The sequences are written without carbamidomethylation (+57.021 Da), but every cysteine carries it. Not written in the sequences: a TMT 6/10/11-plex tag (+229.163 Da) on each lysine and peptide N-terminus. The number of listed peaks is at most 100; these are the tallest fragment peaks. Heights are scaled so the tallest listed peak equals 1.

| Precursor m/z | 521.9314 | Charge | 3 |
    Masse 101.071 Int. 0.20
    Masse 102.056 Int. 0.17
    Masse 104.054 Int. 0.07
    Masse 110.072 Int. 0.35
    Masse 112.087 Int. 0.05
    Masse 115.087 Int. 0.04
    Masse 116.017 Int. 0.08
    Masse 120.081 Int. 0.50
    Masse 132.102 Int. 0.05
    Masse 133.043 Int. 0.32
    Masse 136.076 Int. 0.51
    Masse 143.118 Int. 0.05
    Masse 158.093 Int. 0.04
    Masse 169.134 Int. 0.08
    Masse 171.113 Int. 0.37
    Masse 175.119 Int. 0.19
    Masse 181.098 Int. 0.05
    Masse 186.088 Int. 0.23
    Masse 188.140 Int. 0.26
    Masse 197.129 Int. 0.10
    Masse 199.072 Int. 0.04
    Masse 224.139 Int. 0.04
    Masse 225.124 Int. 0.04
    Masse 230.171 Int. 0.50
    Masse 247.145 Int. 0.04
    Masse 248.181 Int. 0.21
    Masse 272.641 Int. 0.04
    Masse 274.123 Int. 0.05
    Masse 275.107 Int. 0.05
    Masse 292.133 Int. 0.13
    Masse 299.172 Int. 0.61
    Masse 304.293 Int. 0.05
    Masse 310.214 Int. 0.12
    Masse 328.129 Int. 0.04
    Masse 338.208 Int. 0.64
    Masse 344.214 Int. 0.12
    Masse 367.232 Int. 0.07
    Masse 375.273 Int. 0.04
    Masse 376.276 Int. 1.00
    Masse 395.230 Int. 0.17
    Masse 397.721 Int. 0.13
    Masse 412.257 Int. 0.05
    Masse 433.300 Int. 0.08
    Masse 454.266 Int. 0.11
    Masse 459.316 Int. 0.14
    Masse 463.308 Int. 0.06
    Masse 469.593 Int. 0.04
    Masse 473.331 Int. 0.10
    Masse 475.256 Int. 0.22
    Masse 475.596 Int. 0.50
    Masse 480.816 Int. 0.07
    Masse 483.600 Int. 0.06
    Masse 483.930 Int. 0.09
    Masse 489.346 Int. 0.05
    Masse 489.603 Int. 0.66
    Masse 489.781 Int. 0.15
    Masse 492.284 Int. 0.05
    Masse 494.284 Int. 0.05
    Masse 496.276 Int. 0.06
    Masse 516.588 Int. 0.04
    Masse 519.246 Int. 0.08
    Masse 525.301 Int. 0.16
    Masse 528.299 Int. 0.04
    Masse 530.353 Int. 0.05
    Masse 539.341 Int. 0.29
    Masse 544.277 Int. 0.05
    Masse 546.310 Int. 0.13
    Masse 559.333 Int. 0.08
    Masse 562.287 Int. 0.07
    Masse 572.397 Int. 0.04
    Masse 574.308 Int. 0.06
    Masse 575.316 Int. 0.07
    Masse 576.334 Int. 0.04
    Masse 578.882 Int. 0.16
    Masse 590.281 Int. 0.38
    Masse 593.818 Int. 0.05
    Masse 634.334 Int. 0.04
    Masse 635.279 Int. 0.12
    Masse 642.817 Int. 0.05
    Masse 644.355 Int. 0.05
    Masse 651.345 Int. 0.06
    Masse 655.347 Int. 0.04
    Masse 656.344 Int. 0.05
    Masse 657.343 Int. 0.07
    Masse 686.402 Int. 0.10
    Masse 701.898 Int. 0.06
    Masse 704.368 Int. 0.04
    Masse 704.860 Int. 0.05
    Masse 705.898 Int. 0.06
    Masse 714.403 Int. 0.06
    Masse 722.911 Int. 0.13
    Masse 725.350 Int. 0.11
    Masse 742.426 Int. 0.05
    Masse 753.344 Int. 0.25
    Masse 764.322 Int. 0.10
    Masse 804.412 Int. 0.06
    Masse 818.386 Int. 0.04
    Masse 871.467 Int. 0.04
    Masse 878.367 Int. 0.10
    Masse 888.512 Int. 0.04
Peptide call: NMCENFYK 99%
Modified residues: only the fixed ones
Precursor error: +6.2 ppm
Explained intensity: 30%
Protein match: Synaptojanin-1 (Synj1, Q62910)
Observed mass: 1562.772 Da
Annotation: y1 at 376.276; immonium Y at 136.076; immonium F at 120.081; tag ion at 230.171; immonium C(cam) at 133.043; y2 at 539.341; b2 at 475.256; immonium E at 102.056; b3 at 635.279; b1 at 344.214; b5 at 878.367; y3 at 686.402; b4 at 764.322; immonium M at 104.054

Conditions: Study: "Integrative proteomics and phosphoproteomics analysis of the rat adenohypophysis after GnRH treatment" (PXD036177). The sample material stems from Rattus norvegicus. Sample conditions: material: adenohypophysis; multiplexed conditions: negative control and GnRH (gonadorelin) treated. Digestion: trypsin. The instrument was Q Exactive HF, and the fragmentation method was HCD.